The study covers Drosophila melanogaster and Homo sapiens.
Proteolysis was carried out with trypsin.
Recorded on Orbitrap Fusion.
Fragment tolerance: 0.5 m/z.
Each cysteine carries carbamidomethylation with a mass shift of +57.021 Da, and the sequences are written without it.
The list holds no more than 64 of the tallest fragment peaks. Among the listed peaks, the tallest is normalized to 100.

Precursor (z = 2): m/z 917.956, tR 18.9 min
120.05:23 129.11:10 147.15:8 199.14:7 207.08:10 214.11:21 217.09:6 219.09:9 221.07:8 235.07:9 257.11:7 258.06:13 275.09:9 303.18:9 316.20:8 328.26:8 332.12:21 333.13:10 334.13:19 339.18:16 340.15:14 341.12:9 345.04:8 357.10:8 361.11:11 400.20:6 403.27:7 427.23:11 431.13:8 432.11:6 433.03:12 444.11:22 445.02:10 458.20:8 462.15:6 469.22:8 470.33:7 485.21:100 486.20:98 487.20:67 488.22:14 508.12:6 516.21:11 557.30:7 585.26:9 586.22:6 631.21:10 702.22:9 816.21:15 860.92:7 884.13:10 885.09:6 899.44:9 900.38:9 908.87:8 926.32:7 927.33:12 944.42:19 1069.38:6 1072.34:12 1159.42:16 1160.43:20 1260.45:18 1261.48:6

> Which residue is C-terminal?
Arginine, R.

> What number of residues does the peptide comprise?
It has 16 residues.

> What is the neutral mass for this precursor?
The calculation (m/z − 1.00728) × 2 returns 1833.897 Da.

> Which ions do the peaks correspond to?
{"303.18": "y(2)+ +QR", "516.21": "y(4)+ +NV", "631.21": "y(5)+ +D", "702.22": "y(6)+ +A", "816.21": "y(7)+ +N", "944.42": "y(8)+ +Q", "1072.34": "y(9)+ +Q", "1159.42": "y(10)+ +S", "1260.45": "y(11)+ +T", "214.11": "b(2)+ +VN", "361.11": "b(3)+ +F", "462.15": "b(4)+ +T", "926.32": "y(8)-H2O+", "927.33": "y(8)-NH3+", "444.11": "b(4)-H2O+", "557.30": "b(5)-H2O+", "908.87": "p-H2O++", "120.05": "imm(F)", "1261.48": "y(11)+ isotope"}

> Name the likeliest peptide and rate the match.
VNFTITSQQNADNVQR
Match confidence: 99%
Other contenders: none found

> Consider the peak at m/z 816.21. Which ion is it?
m/z 816.21 = y(7)+; the last 7 residues (NADNVQR), charge 1+.

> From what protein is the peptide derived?
Double parked, isoform A (dup, Q7JVY2, Drosophila melanogaster), residues 139 to 154.

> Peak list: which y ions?
y2, y4, y5, y6, y7, y8, y9, y10 and y11.

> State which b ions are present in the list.
b2, b3 and b4.